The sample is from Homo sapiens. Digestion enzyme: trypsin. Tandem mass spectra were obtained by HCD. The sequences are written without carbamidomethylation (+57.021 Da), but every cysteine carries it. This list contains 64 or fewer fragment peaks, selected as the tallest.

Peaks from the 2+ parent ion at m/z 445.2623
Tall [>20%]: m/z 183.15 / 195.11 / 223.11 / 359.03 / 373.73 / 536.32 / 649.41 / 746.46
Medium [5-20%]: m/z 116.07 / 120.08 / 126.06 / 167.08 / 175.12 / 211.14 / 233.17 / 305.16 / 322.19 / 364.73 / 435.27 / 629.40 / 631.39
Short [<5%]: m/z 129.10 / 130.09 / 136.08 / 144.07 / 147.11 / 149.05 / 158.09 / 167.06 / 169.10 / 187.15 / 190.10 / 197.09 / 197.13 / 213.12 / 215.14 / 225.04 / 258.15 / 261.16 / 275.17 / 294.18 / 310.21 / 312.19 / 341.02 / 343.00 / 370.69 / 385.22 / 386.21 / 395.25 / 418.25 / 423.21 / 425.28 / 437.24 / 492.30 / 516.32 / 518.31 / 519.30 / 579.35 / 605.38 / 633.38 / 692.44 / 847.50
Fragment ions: 175.12 y1 | 322.19 y2 | 435.27 y3 | 536.32 y4 | 649.41 y5 | 746.46 y6 | 373.73 y6++ | 144.07 b1 | 158.09 y1-NH3 | 305.16 y2-NH3 | 418.25 y3-NH3 | 518.31 y4-H2O | 519.30 y4-NH3 | 631.39 y5-H2O | 364.73 y6-H2O++ | 223.11 b2-H2O | 437.24 b4-H2O | 116.07 a1 | 213.12 a2 | 183.15 PI-CO internal | 187.15 IT-CO internal | 197.13 IT-H2O internal | 211.14 PI internal | 215.14 IT internal | 233.17 LF-CO internal | 261.16 LF internal | 294.18 PIT-H2O internal | 312.19 PIT internal | 425.28 PITL internal | 120.08 imm F
Call: [Acetyl]-TPITLFR
Match probability: 99%
Modified residues: acetylation on the N-terminus
Backbone bonds with an ion: 6 of 6
Species: Homo sapiens
Observed mass: 888.510 Da